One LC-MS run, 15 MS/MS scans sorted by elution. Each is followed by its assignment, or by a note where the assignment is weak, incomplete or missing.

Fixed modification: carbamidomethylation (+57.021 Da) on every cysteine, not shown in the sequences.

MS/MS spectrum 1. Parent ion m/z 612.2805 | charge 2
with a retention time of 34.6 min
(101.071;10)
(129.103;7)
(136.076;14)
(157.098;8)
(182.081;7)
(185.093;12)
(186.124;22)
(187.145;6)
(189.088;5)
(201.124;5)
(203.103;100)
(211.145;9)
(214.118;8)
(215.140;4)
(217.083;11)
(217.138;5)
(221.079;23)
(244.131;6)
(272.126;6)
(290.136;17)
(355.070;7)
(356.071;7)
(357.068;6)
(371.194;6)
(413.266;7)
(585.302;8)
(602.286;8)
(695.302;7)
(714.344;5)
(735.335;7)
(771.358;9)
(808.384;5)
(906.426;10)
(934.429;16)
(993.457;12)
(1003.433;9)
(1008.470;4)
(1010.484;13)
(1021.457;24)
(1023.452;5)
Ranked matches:
1. DRVVDEGYSPS (0.99)
Formula: C51H78N14O21
Monoisotopic mass: 1222.5466 Da
Error: -0.1 ppm
Intensity explained: 46%
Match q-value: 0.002
Ion assignments: 136.08 is immonium Y; 185.09 is y2-H2O; 203.10 is y2; 272.13 is y3-H2O; 290.14 is y3; 585.30 is b5; 714.34 is b6; 771.36 is b7; 934.43 is b8; 1021.46 is b9

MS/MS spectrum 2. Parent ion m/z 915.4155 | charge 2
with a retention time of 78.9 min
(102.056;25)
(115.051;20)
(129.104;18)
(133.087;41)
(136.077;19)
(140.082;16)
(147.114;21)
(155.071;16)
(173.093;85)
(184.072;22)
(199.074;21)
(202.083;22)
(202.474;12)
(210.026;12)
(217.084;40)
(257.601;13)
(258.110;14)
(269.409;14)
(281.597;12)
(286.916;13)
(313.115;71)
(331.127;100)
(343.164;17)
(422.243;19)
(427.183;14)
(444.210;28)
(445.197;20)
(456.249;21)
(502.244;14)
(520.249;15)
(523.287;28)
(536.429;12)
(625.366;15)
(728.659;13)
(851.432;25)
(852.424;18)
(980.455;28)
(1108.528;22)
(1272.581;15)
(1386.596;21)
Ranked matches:
1. [+43.0058]-ASEIDYQEAQETFQK (0.85)
2. other (0.15)
Formula: C78H116N20O31
Monoisotopic mass: 1828.8115 Da
Error: +2.7 ppm
Intensity explained: 55%
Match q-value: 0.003
Ion assignments: 102.06 is immonium E; 115.05 is b1; 129.10 is y1-H2O; 136.08 is immonium Y; 147.11 is y1; 184.07 is b2-H2O; 199.07 is SE-H2O internal; 202.08 is b2; 217.08 is SE internal; 258.11 is QE internal; 313.12 is b3-H2O; 331.13 is b3; 422.24 is y3; 444.21 is b4; 445.20 is SEID internal; 523.29 is y4; 851.43 is y7; 1108.53 is y9

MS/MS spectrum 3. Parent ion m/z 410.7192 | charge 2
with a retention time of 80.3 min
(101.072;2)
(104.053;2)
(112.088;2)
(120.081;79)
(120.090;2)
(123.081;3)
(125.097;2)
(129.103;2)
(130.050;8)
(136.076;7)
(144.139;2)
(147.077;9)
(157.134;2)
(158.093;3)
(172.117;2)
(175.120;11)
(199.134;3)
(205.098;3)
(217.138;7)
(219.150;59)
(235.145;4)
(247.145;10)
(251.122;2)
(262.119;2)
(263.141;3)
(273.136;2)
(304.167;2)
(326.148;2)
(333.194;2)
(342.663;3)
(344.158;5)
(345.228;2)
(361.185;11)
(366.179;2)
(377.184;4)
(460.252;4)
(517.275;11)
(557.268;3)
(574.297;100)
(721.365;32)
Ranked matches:
1. VFGGVGER (0.99)
Formula: C36H57N11O11
Monoisotopic mass: 819.4239 Da
Error: -0.1 ppm
Intensity explained: 82%
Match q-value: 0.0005
Ion assignments: 112.09 is immonium R-NH3; 120.08 is immonium F; 158.09 is y1-NH3; 175.12 is y1; 205.10 is FG internal; 219.15 is a2; 247.15 is b2; 262.12 is FGG internal; 304.17 is b3; 333.19 is a4; 344.16 is y3-NH3; 361.19 is b4; 460.25 is b5; 517.28 is b6; 557.27 is y6-NH3; 574.30 is y6; 721.37 is y7

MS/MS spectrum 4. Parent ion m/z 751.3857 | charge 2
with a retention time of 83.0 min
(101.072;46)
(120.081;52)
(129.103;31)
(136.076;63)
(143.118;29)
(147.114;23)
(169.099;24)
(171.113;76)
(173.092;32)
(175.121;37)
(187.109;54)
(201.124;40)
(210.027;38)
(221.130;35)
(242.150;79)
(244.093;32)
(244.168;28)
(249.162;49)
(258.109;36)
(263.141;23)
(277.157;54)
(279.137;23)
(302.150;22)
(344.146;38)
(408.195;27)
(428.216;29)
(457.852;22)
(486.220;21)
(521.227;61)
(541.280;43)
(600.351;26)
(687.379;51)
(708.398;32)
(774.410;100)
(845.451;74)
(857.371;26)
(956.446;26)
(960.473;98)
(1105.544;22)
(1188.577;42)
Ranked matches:
1. VAAADLDASSGSPLAR picked at isotope +1 (0.99)
Formula: C62H105N19O24
Monoisotopic mass: 1499.7580 Da
Intensity explained: 43%
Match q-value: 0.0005
Ion assignments: 143.12 is a2; 171.11 is b2; 175.12 is y1; 242.15 is b3; 258.11 is AAD internal; 344.15 is DLD internal; 428.22 is b5; 600.35 is y6; 687.38 is y7; 774.41 is y8; 845.45 is y9; 960.47 is y10; 1188.58 is y12

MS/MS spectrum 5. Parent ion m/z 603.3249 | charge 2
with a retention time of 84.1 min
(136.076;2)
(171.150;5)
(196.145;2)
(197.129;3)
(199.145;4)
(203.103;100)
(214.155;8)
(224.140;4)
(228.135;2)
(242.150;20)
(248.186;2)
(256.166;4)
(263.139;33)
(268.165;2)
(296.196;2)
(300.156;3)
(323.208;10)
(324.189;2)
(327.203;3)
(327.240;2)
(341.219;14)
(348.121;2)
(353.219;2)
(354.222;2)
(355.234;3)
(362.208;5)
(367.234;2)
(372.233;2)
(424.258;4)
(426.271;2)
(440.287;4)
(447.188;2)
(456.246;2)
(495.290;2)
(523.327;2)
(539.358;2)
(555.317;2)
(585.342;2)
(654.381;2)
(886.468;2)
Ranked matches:
1. VVGVALDYSVPS (0.99)
Formula: C55H88N12O18
Monoisotopic mass: 1204.6340 Da
Error: +1.1 ppm
Intensity explained: 57%
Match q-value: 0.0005
Ion assignments: 136.08 is immonium Y; 171.15 is a2; 197.13 is VP internal; 199.15 is b2; 203.10 is y2; 228.14 is GVA internal; 256.17 is b3; 300.16 is ALD internal; 327.20 is VGVA internal; 327.24 is a4; 341.22 is GVAL internal; 355.23 is b4; 426.27 is b5; 539.36 is b6; 654.38 is b7; 886.47 is b9-H2O

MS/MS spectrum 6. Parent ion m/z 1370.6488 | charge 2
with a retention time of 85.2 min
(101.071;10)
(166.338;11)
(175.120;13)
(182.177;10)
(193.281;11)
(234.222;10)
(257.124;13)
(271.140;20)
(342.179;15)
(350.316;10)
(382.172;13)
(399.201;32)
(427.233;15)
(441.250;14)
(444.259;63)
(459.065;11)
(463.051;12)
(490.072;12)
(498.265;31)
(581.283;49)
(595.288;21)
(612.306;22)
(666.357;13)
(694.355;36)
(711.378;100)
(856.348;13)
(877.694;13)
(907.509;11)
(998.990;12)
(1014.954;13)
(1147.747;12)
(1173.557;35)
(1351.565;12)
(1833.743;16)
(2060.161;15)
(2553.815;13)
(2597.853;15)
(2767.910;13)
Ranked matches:
1. AAQQVNVPVPEGCTDPGAQNFDPTAR picked at isotope +1 (0.90)
Formula: C115H179N35O41S
Monoisotopic mass: 2738.2718 Da
Intensity explained: 61%
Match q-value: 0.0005
Ion assignments: 101.07 is immonium Q; 175.12 is y1; 257.12 is QQ internal; 271.14 is b3; 342.18 is QVN internal; 382.17 is b4-NH3; 399.20 is b4; 427.23 is y4-NH3; 444.26 is y4; 498.27 is b5; 595.29 is b6-NH3; 612.31 is b6; 694.36 is b7-NH3; 711.38 is b7; 907.51 is b9; 1014.95 is y19++; 1173.56 is y11

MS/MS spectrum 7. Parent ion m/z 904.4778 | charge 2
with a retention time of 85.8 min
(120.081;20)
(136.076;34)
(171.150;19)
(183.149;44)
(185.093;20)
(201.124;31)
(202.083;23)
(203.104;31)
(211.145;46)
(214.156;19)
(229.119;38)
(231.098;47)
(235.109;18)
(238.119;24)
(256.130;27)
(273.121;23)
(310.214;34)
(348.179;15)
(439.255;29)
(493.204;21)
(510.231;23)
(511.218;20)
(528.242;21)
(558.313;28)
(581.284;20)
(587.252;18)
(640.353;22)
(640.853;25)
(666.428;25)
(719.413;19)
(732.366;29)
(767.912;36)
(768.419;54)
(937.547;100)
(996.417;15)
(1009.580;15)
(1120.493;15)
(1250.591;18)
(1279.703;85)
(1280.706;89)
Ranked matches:
1. SNAPSAPSSAPSSPPLLAR picked at isotope +1 (0.80)
2. other (0.20)
Ion assignments: 202.08 is b2; 238.12 is APS-H2O internal; 256.13 is APS internal; 273.12 is b3; 510.23 is b6-H2O; 511.22 is b6-NH3; 528.24 is b6; 640.35 is y13++; 640.85 is y13++ isotope; 666.43 is y6; 767.91 is y16++; 768.42 is y16++ isotope; 937.55 is y9; 1279.70 is y13; 1280.71 is y13 isotope

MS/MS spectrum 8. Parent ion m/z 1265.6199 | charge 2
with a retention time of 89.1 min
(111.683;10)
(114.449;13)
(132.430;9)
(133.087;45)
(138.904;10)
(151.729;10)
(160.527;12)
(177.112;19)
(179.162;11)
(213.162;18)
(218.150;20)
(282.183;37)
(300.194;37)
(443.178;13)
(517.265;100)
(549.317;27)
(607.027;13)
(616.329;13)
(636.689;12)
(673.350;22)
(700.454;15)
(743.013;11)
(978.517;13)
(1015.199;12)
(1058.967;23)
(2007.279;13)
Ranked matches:
1. LVSLPETDDEPTSNSASLGVPSDAK picked at isotope +1 (0.90)
Formula: C106H173N27O44
Monoisotopic mass: 2528.2130 Da
Intensity explained: 53%
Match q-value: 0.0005
Ion assignments: 213.16 is b2; 218.15 is y2; 282.18 is b3-H2O; 300.19 is b3; 443.18 is PETD internal; 517.27 is y5; 616.33 is y6; 673.35 is y7; 1058.97 is y21++

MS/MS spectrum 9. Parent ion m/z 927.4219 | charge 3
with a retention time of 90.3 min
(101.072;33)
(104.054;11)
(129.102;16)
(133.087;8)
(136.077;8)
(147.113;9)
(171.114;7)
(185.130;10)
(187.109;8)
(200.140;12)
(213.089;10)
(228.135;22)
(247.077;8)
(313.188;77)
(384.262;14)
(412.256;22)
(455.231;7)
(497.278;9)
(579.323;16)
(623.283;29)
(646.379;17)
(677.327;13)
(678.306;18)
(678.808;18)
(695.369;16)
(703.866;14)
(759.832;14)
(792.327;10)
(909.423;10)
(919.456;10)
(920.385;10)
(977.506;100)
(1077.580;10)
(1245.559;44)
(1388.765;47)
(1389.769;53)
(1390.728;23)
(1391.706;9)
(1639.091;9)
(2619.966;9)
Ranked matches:
1. MDSSADLDKASNAVQPDIQDSEANEK picked at isotope +2 (0.60)
2. other (0.40)
Ion assignments: 101.07 is immonium Q; 104.05 is immonium M; 129.10 is y1-H2O; 147.11 is y1; 247.08 is b2; 623.28 is y11++; 678.31 is y12-H2O++; 678.81 is y12-NH3++; 792.33 is y7; 920.39 is y8; 1245.56 is y11

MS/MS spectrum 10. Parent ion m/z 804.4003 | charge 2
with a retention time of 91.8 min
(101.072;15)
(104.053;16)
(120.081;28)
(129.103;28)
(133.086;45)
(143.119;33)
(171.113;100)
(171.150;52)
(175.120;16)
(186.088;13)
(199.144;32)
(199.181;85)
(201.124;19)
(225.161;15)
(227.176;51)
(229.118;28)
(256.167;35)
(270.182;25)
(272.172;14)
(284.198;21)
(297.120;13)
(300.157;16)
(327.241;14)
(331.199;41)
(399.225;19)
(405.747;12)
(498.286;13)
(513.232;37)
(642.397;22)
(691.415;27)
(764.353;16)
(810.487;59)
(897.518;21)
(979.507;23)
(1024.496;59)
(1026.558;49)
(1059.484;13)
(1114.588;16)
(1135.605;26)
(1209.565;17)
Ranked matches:
1. VAVEGQPDSIVHDIE (0.90)
Formula: C69H110N18O26
Monoisotopic mass: 1606.7839 Da
Error: +1.4 ppm
Intensity explained: 26%
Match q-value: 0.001
Ion assignments: 101.07 is immonium Q; 143.12 is a2; 171.11 is b2; 270.18 is b3; 300.16 is AVE internal; 399.23 is b4; 513.23 is y4; 1024.50 is y9

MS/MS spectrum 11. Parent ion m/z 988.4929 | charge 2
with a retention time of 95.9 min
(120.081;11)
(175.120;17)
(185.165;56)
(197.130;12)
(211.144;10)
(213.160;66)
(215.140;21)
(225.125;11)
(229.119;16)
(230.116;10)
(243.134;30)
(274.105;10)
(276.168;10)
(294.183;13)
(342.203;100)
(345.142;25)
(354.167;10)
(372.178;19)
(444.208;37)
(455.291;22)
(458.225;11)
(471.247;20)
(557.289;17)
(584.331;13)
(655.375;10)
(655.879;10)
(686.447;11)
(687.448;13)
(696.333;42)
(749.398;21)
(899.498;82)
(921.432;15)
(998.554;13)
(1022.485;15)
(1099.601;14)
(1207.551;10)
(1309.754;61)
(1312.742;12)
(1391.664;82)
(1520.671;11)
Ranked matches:
1. LVEIEPSGGATGDSSWLTR picked at isotope +1 (0.99)
Formula: C85H135N23O31
Monoisotopic mass: 1973.9694 Da
Intensity explained: 66%
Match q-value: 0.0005
Ion assignments: 175.12 is y1; 185.17 is a2; 197.13 is LT-H2O internal; 213.16 is b2; 215.14 is LT internal; 225.13 is EI-H2O internal; 229.12 is VE internal; 230.12 is GAT internal; 243.13 is EI internal; 274.11 is TGD internal; 276.17 is y2; 342.20 is b3; 345.14 is ATGD internal; 354.17 is EIE-H2O internal; 372.18 is EIE internal; 455.29 is b4; 471.25 is VEIE internal; 584.33 is b5; 696.33 is y14++; 749.40 is y6; 921.43 is y8; 1022.49 is y9; 1207.55 is y12; 1391.66 is y14

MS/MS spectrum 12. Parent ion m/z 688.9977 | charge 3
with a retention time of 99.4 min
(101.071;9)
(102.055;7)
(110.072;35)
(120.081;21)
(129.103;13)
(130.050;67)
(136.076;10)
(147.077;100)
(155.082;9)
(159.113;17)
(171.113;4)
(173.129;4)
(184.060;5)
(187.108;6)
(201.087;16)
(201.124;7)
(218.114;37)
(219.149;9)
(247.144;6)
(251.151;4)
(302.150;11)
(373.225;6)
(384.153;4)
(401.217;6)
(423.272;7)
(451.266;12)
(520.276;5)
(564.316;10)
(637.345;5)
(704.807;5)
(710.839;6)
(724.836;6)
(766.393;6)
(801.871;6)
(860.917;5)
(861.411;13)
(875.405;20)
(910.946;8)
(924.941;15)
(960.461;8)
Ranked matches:
1. VTIHWELDDGSGHPGFVAQ (0.90)
Formula: C93H133N25O29
Monoisotopic mass: 2063.9701 Da
Error: +0.6 ppm
Intensity explained: 70%
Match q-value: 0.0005
Ion assignments: 101.07 is immonium Q; 102.06 is immonium E; 110.07 is immonium H; 120.08 is immonium F; 130.05 is y1-NH3; 147.08 is y1; 155.08 is PG internal; 171.11 is VA internal; 173.13 is a2; 201.09 is y2-NH3; 201.12 is b2; 218.11 is y2; 219.15 is FV-CO internal; 247.14 is FV internal; 251.15 is IH internal; 302.15 is PGF internal; 401.22 is PGFV internal; 423.27 is a4; 451.27 is b4; 637.35 is b5; 766.39 is b6

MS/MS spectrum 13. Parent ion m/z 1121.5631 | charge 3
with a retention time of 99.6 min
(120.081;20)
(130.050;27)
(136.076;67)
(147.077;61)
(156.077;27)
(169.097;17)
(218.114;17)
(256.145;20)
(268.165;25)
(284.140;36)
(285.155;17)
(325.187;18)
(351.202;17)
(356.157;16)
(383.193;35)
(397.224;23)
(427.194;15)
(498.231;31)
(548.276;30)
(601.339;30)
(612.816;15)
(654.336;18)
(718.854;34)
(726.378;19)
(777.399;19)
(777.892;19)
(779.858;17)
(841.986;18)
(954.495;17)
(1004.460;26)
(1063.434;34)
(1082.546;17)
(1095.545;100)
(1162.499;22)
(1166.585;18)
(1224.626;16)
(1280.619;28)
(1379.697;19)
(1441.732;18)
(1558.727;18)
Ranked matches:
1. SIPGLTVPSPDSGATGSFFTPINISAETGAESPR picked at isotope +2 (0.25)
2. other (0.75)
Ion assignments: 120.08 is immonium F; 1004.46 is y10; 1441.73 is y14

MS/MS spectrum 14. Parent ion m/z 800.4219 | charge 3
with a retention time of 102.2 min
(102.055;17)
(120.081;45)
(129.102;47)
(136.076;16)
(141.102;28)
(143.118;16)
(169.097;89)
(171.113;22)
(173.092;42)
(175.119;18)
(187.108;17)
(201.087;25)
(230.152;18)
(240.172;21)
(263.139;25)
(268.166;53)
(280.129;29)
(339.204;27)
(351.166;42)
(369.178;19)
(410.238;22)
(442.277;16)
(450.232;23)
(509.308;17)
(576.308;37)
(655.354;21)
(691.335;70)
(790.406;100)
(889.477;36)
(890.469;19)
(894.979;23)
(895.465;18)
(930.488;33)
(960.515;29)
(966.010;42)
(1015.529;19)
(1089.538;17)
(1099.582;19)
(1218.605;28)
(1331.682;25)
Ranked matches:
1. EAPAVAAVETKIEEAVVDNSLSR picked at isotope +1 (0.99)
Formula: C102H172N28O38
Monoisotopic mass: 2397.2387 Da
Intensity explained: 82%
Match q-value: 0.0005
Ion assignments: 102.06 is a1; 141.10 is AP-CO internal; 143.12 is AV-CO internal; 169.10 is AP internal; 171.11 is AV internal; 173.09 is a2; 175.12 is y1; 201.09 is b2; 230.15 is TK internal; 268.17 is PAV internal; 280.13 is b3-H2O; 339.20 is APAV internal; 351.17 is b4-H2O; 369.18 is b4; 410.24 is PAVAA internal; 450.23 is b5-H2O; 509.31 is PAVAAV internal; 576.31 is y5; 655.35 is b13++; 691.34 is y6; 790.41 is y7; 889.48 is y8; 894.98 is y16++; 930.49 is y17++; 960.52 is y9; 966.01 is y18++; 1015.53 is y19++; 1089.54 is y10; 1099.58 is y21++; 1218.61 is y11; 1331.68 is y12

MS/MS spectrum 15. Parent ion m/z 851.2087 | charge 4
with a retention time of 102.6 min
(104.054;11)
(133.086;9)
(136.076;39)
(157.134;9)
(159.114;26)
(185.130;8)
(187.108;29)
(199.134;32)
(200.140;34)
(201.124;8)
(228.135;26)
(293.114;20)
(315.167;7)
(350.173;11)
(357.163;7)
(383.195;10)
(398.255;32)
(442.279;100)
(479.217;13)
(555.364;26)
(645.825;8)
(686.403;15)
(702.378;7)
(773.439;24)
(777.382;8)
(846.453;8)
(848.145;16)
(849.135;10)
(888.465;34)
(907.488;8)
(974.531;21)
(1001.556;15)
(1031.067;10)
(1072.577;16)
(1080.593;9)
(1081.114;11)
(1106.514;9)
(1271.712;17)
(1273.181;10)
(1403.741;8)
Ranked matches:
1. NLSSLEDVPEGVVIGSISSLPKEAVEEHVLPR picked at isotope +2 (0.60)
2. other (0.40)
Ion assignments: 200.14 is a2; 228.14 is b2; 315.17 is b3; 383.20 is VPEG internal; 702.38 is y12++; 846.45 is precursor-NH3++++; 848.15 is y24+++; 974.53 is y18++; 1031.07 is y19++; 1080.59 is y20++; 1271.71 is y24++; 1403.74 is y12

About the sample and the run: The analysed material came from Marchantia polymorpha. Protease: trypsin. Fragmentation was carried out by HCD, with Q Exactive as the instrument.